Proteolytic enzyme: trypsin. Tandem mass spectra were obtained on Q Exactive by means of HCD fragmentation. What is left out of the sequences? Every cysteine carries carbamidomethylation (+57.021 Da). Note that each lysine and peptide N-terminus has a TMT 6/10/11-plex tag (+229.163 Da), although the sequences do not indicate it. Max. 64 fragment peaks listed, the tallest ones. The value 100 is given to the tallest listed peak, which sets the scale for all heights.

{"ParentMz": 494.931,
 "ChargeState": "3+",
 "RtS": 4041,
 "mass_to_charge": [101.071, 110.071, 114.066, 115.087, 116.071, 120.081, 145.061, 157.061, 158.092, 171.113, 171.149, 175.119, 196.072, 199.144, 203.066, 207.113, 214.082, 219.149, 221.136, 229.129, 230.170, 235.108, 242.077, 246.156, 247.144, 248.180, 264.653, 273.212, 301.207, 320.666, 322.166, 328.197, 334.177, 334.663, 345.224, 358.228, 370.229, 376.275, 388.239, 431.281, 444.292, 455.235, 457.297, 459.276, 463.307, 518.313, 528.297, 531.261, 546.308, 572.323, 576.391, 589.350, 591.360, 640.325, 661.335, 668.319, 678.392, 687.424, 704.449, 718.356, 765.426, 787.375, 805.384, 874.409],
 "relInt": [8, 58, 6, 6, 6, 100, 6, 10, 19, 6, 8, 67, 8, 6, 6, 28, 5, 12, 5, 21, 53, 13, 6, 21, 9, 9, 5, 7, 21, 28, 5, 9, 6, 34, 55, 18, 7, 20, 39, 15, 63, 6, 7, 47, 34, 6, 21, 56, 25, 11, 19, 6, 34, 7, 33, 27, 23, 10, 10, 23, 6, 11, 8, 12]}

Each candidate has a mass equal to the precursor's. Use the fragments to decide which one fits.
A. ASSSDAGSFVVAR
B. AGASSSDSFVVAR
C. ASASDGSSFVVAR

The peptide is ASASDGSSFVVAR (C). Compare the matched b and y ions: 9 for A, 9 for B and 14 for C.

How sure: confident
Peak assignments: immonium F (120.081); y1 (175.119); y4 (444.292); y3 (345.224); cleaved tag (230.170); b3 (459.276); b2 (388.239); y5 (591.360); b5 (661.335); int. SF-CO (207.113); b4 (546.308); b6 (718.356); y6 (678.392); y2 (246.156); b1 (301.207); y2-NH3 (229.129); b4-H2O (528.297); y1-NH3 (158.092); a3 (431.281); int. SF (235.108); int. FV-CO (219.149); b8-H2O (874.409); b7-H2O (787.375); int. FV (247.144); y3-NH3 (328.197); int. VV-CO (171.149); b7 (805.384); a1 (273.212); b2-H2O (370.229); int. SFV (334.177); int. GS (145.061); int. VA (171.113); y7 (765.426); int. VV (199.144); a4 (518.313); int. SD (203.066)
Likely co-fragmented peptide: EGDHLQISK, charge 3, m/z 495.62; its peaks: y1 (376.275); y2 (463.307); b3 (531.261); y3 (576.391); b4 (668.319); y4 (704.449)